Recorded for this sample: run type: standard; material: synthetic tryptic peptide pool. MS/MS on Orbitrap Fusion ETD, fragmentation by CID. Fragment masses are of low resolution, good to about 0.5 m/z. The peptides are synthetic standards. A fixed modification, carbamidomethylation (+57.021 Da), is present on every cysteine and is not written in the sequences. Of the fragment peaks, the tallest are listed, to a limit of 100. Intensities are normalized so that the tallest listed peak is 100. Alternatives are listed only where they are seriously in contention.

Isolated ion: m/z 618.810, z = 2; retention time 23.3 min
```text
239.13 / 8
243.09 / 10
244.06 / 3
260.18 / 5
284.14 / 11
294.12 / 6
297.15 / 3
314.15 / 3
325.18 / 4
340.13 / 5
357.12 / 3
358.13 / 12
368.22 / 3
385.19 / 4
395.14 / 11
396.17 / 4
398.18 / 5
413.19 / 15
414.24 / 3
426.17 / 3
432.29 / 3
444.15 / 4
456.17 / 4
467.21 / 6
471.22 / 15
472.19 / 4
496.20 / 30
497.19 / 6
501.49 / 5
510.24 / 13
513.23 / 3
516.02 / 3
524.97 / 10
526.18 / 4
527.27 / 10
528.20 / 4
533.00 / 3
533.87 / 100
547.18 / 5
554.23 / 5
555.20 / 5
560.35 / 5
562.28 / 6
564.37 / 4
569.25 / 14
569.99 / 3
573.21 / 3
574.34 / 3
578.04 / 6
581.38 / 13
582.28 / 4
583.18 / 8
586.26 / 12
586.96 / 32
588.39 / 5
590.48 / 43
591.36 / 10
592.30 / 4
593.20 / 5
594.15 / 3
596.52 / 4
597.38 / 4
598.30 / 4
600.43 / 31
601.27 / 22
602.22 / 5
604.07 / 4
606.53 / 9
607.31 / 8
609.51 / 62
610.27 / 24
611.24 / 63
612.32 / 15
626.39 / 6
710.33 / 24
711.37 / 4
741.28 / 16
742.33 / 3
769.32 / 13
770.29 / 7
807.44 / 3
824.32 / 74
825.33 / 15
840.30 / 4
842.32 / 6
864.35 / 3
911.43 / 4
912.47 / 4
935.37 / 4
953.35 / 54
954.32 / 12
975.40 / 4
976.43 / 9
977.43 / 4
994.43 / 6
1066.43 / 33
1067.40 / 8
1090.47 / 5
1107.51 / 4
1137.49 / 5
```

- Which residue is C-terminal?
  Lysine (K)

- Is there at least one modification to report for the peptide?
  Yes, specifically oxidation on M10.

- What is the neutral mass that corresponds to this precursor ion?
  In daltons, 1235.605, from (m/z − 1.00728) × 2.

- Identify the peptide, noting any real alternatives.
  #1 VALENVDTTM[Oxidation]K (near certain, 99%)

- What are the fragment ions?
  533.87  y9++
824.32  y7
611.24  y5
609.51  precursor-H2O++
953.35  y8
1066.43  y9
496.20  y4
710.33  y6
741.28  b7
413.19  b4
612.32  y5 isotope
569.25  y10++
510.24  b5-NH3
954.32  y8 isotope
284.14  b3
395.14  y3 or b4-H2O
527.27  b5
1067.40  y9 isotope
497.19  y4 isotope
626.39  b6
842.32  b8
294.12  y2
593.20  y5-H2O
1090.47  b10
1137.49  y10
711.37  y6 isotope
598.30  a6
385.19  a4
935.37  y8-H2O
528.20  b5 isotope
414.24  b4 isotope
742.33  b7 isotope